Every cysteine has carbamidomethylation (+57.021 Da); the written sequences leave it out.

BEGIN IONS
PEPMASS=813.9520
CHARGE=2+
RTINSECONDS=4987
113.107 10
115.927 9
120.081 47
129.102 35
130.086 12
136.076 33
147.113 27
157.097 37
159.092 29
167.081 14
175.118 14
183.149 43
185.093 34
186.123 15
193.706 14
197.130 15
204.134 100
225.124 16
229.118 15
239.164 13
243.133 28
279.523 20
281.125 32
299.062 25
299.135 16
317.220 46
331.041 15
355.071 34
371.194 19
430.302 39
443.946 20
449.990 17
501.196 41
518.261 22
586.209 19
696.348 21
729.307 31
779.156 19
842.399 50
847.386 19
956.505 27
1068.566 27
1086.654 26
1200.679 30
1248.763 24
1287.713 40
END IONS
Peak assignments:
m/z 129.102: y1-H2O+
m/z 130.086: y1-NH3+
m/z 147.113: y1+
m/z 186.123: y2-H2O+
m/z 204.134: y2+
m/z 225.124: b2-H2O+
m/z 243.133: b2+
m/z 281.125: int(PSN-H2O)
m/z 299.135: int(PSN)
m/z 317.220: y3+
m/z 430.302: y4+
m/z 501.196: int(PSNSD)
m/z 1200.679: y11+
m/z 1287.713: y12+
Call: [Acetyl]-SIPSNSDIDLLLIGK
Estimated confidence: 99%
Mods: acetylation on the N-terminus
Chemical formula: C72H123N17O25
Matched intensity: 38%
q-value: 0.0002
Species: Elysia crispata
Precursor neutral mass: 1625.889 Da
Residues whose order the peaks leave open: S1-I2, N5-L11

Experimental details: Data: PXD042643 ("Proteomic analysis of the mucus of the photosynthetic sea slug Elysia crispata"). The sample was obtained from Elysia crispata. Conditions of this sample: material: mucus; time: adult. Peptides were produced with trypsin as the protease. Fragment spectra were generated by HCD and measured on Q Exactive.